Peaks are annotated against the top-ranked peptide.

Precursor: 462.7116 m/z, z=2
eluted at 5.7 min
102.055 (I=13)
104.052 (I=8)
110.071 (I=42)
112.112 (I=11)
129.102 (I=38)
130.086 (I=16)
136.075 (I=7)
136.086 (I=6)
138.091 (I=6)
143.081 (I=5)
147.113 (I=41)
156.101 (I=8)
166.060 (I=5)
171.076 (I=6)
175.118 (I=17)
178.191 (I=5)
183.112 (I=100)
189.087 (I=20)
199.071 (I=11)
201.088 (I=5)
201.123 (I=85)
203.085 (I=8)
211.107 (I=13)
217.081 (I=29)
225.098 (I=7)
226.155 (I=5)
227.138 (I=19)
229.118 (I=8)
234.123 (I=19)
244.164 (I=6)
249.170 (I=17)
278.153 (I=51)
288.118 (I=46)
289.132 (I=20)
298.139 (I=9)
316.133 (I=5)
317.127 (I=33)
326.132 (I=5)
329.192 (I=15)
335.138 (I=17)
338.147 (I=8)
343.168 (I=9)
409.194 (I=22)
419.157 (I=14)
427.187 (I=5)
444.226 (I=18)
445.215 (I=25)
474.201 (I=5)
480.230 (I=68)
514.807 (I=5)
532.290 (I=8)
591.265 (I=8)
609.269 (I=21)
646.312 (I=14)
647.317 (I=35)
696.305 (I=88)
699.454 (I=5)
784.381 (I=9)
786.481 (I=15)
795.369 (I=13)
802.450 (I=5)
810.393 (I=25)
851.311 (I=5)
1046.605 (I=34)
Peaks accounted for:
147.11 y1 +K
278.15 y2 +M
409.19 y3 +M
480.23 y4 +A
609.27 y5 +E
696.31 y6 +S
795.37 y7 +V
229.12 b2 +EV
129.10 y1-H2O
130.09 y1-NH3
591.27 y5-H2O
211.11 b2-H2O
298.14 b3-H2O
102.06 a1
201.12 a2
288.12 int SEA
419.16 int SEAM
104.05 imm(M)
Rank 1: EVSEAMMK
Match confidence: 99%
Modifications: none; Chemical formula: C37H65N9O14S2; Calculated mass: 923.4092 Da; Precursor error: -0.6 ppm; Intensity explained: 45%; Measured neutral mass: 923.409 Da; Order not shown by the fragments: none

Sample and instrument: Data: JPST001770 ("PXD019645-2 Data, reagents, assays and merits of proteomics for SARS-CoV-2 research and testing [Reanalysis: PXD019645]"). Proteolysis: trypsin. The instrument used was Orbitrap Fusion Lumos.